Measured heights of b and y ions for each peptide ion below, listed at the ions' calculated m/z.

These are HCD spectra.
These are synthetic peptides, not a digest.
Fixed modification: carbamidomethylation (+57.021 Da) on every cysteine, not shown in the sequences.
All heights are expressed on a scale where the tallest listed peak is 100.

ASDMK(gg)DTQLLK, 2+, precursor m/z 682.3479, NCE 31
147.113|68 (y1) / 159.076|17 (b2) / 260.197|40 (y2) / 274.103|52 (b3) / 373.281|22 (y3)
480.280|20 (y7²⁺) / 501.340|10 (y4) / 545.800|54 (y8²⁺) / 602.387|34 (y5) / 603.313|25 (y9²⁺)
646.829|25 (y10²⁺) / 717.414|100 (y6) / 959.552|74 (y7) / 991.415|12 (b8) / 1090.593|22 (y8)
1104.499|11 (b9) / 1205.620|19 (y9) / 1217.583|10 (b10)

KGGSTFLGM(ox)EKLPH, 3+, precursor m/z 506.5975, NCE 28
156.077|66 (y1) / 186.124|3 (b2) / 247.658|5 (y4²⁺) / 253.130|60 (y2) / 312.179|3 (y5²⁺)
346.192|3 (b7²⁺) / 366.214|15 (y3) / 374.703|5 (b8²⁺) / 385.697|16 (y6²⁺) / 414.208|31 (y7²⁺)
431.225|13 (b5) / 448.221|2 (b9²⁺) / 470.750|19 (y8²⁺) / 494.309|15 (y4) / 544.284|6 (y9²⁺)
576.790|5 (b11²⁺) / 578.293|61 (b6) / 594.808|8 (y10²⁺) / 623.351|19 (y5) / 633.332|32 (b12²⁺)
638.324|5 (y11²⁺) / 666.834|18 (y12²⁺) / 681.858|37 (b13²⁺) / 691.377|19 (b7) / 695.345|100 (y13²⁺)
748.399|18 (b8) / 770.387|8 (y6) / 827.408|35 (y7) / 895.434|3 (b9) / 940.492|8 (y8)
1024.477|6 (b10) / 1087.560|2 (y9)

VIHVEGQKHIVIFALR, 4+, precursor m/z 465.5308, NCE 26
175.119|9 (y1) / 213.160|13 (b2) / 253.658|9 (y4²⁺) / 288.203|14 (y2) / 310.200|8 (y5²⁺)
350.219|16 (b3) / 359.240|43 (y3) / 381.221|3 (b10³⁺) / 414.244|12 (b11³⁺) / 449.287|4 (b4)
484.806|3 (y8²⁺) / 503.968|4 (y13³⁺) / 506.309|100 (y4) / 514.785|51 (b9²⁺) / 549.654|68 (y14³⁺)
571.327|62 (b10²⁺) / 578.330|8 (b5) / 587.349|23 (y15³⁺) / 619.393|69 (y5) / 620.862|61 (b11²⁺)
677.404|16 (b12²⁺) / 705.914|8 (y12²⁺) / 718.461|11 (y6) / 755.449|10 (y13²⁺) / 891.505|7 (b8)

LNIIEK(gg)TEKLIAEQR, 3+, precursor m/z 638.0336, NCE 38
175.119|18 (y1) / 228.134|100 (b2) / 303.178|29 (y2) / 341.218|13 (b3) / 432.220|9 (y3)
503.257|45 (y4) / 616.341|42 (y5) / 665.378|22 (y10²⁺) / 729.425|38 (y6) / 729.899|22 (y11²⁺)
786.441|26 (y12²⁺) / 842.983|12 (y13²⁺) / 857.520|19 (y7) / 900.005|3 (y14²⁺) / 986.563|21 (y8)
1087.611|36 (y9) / 1183.668|2 (b9) / 1329.749|6 (y10) / 1458.791|8 (y11)

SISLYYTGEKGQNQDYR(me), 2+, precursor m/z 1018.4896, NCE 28
189.135|3 (y1) / 201.123|12 (b2) / 288.155|21 (b3) / 352.198|100 (y2) / 401.239|15 (b4)
467.225|3 (y3) / 564.303|11 (b5) / 595.283|2 (y4) / 655.310|10 (y11²⁺) / 709.326|12 (y5)
736.842|25 (y12²⁺) / 785.381|7 (b14²⁺) / 818.374|32 (y13²⁺) / 837.385|6 (y6) / 874.916|18 (y14²⁺)
894.406|57 (y7) / 918.432|55 (y15²⁺) / 1022.501|29 (y8) / 1151.544|11 (y9) / 1199.594|2 (b11)
1208.565|54 (y10) / 1309.613|57 (y11) / 1327.653|3 (b12) / 1472.676|50 (y12) / 1635.740|23 (y13)
1684.781|43 (b15)

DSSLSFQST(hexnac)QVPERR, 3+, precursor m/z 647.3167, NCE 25
203.066|3 (b2) / 290.098|2 (b3) / 331.220|1 (y2) / 588.304|2 (y8²⁺) / 652.334|5 (y9²⁺)
725.868|12 (y10²⁺) / 769.384|37 (y11²⁺) / 825.926|10 (y12²⁺) / 869.442|100 (y13²⁺)

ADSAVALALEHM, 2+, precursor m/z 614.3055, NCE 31
187.071|20 (b2) / 274.103|29 (b3) / 287.117|57 (y2) / 345.140|29 (b4) / 416.160|23 (y3)
442.239|2 (y8²⁺) / 444.209|22 (b5) / 515.246|10 (b6) / 529.244|24 (y4) / 600.281|44 (y5)
628.330|5 (b7) / 713.365|49 (y6) / 784.402|100 (y7) / 883.471|44 (y8) / 954.508|7 (y9)
1041.540|11 (y10)

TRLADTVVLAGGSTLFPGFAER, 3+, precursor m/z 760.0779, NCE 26
175.119|13 (y1) / 258.156|6 (b2) / 304.162|6 (y2) / 338.674|13 (y6²⁺) / 375.199|7 (y3)
379.214|9 (b7²⁺) / 412.208|4 (y7²⁺) / 428.748|35 (b8²⁺) / 485.290|28 (b9²⁺) / 520.809|19 (b10²⁺)
549.319|9 (b11²⁺) / 557.304|6 (b5) / 577.830|17 (b12²⁺) / 579.289|13 (y5) / 658.352|6 (b6)
676.341|100 (y6) / 757.420|37 (b7) / 823.410|94 (y7) / 856.489|59 (b8) / 936.494|44 (y8)
969.573|30 (b9) / 1037.542|17 (y9) / 1040.610|19 (b10) / 1097.631|7 (b11) / 1124.573|15 (y10)
1154.653|9 (b12) / 1181.595|9 (y11) / 1238.616|31 (y12) / 1241.685|4 (b13) / 1309.654|13 (y13)
1342.733|6 (b14) / 1602.885|4 (b16)

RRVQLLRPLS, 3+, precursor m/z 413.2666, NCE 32
106.050|50 (y1) / 157.108|25 (b2²⁺) / 219.134|5 (y2) / 270.672|20 (b4²⁺) / 316.187|35 (y3)
327.214|55 (b5²⁺) / 383.756|60 (b6²⁺) / 412.278|40 (b3) / 461.806|15 (b7²⁺) / 472.288|50 (y4)
510.333|5 (b8²⁺) / 541.346|10 (y9²⁺) / 585.372|100 (y5) / 698.456|45 (y6) / 826.515|10 (y7)
925.583|10 (y8)

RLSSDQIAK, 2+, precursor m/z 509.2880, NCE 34
147.113|39 (y1) / 218.150|41 (y2) / 270.192|2 (b2) / 280.145|2 (b5²⁺) / 331.234|4 (y3)
344.175|6 (b6²⁺) / 357.224|3 (b3) / 400.717|3 (b7²⁺) / 444.257|4 (b4) / 459.293|5 (y4)
559.283|51 (b5) / 687.342|100 (b6) / 748.384|3 (y7) / 800.426|38 (b7) / 871.463|32 (b8)

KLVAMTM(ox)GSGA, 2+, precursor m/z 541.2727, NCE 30
147.076|100 (y2) / 234.108|19 (y3) / 242.186|17 (b2) / 291.130|12 (y4) / 341.255|59 (b3)
396.211|8 (b7²⁺) / 412.292|31 (b4) / 424.722|9 (b8²⁺) / 438.165|19 (y5) / 468.238|11 (b9²⁺)
496.749|9 (b10²⁺) / 539.213|50 (y6) / 543.332|59 (b5) / 644.380|22 (b6) / 670.253|11 (y7)
741.291|14 (y8) / 791.415|20 (b7) / 840.359|3 (y9) / 848.437|27 (b8) / 935.469|41 (b9)
992.490|12 (b10)

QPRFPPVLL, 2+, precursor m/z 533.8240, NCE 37
132.102|34 (y1) / 245.186|50 (y2) / 265.148|10 (b4²⁺) / 313.674|92 (b5²⁺) / 362.200|17 (b6²⁺)
382.220|10 (b3) / 529.288|56 (b4) / 538.360|6 (y5) / 822.462|100 (b7) / 935.546|11 (b8)
938.582|5 (y8)

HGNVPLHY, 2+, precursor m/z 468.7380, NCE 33
182.081|35 (y1) / 195.088|27 (b2) / 253.130|4 (b5²⁺) / 309.131|21 (b3) / 319.140|74 (y2)
378.201|13 (b7²⁺) / 408.199|85 (b4) / 432.224|4 (y3) / 505.252|14 (b5) / 529.277|26 (y4)
618.336|100 (b6) / 742.388|2 (y6) / 799.410|15 (y7)

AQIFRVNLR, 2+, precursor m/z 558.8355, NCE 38
175.119|100 (y1) / 200.103|69 (b2) / 288.203|12 (y2) / 313.187|12 (b3) / 402.246|12 (y3)
402.746|2 (y6²⁺) / 459.288|6 (y7²⁺) / 501.314|20 (y4) / 523.317|4 (y8²⁺) / 616.357|6 (b5)
715.425|4 (b6) / 829.468|16 (b7) / 942.552|8 (b8)